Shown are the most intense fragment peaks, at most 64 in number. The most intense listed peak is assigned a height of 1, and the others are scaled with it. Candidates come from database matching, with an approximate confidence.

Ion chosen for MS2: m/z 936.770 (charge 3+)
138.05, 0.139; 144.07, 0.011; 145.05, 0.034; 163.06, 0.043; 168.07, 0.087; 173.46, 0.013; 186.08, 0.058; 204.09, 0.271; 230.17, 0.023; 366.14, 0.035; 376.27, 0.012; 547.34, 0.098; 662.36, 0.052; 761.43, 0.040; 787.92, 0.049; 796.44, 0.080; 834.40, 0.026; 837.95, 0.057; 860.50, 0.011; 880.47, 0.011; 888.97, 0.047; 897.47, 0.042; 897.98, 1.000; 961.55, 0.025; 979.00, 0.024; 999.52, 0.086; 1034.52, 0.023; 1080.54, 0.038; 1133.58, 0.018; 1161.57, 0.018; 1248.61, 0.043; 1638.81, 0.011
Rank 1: [TMT6plex]-ATN[Glycan:HexNAc2Hex5]DTVVDGNK[TMT6plex]
Est. probability: 90%
Next best: none close
Elemental formula: C107[13C]8H192N18[15N]2O59
Source protein: Putative cell wall protein (CTHT_0072510, G0SFX7)
Protein positions: 318-328
Order taken from the database: A1-D4, G9-N10
Annotated peaks: y1 at 376.27; y3 at 547.34; y4 at 662.36; y5 at 761.43; y6 at 860.50; y7 at 961.55; HexNAc fragment at 138.05; HexNAc fragment at 144.07; HexNAc-2H2O at 168.07; HexNAc-H2O at 186.08; HexNAc at 204.09; HexHexNAc at 366.14; Y0^2 at 796.44; Y1^2 at 897.98; Y2^2 at 999.52; Y3^2 at 1080.54; Y4^2 at 1161.57; cleaved tag at 230.17

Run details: The origin of the sample is Thermochaetoides thermophila. Sample details: strain: CGMCC 3.17990; material: mycelium; medium: CCM medium; time: 3 days growth; temperature: 30, 50 and 55 °C mixed in one TMT set; fraction: 6. Peptides were generated by digestion with trypsin. Run on Q Exactive Plus, fragmented with HCD.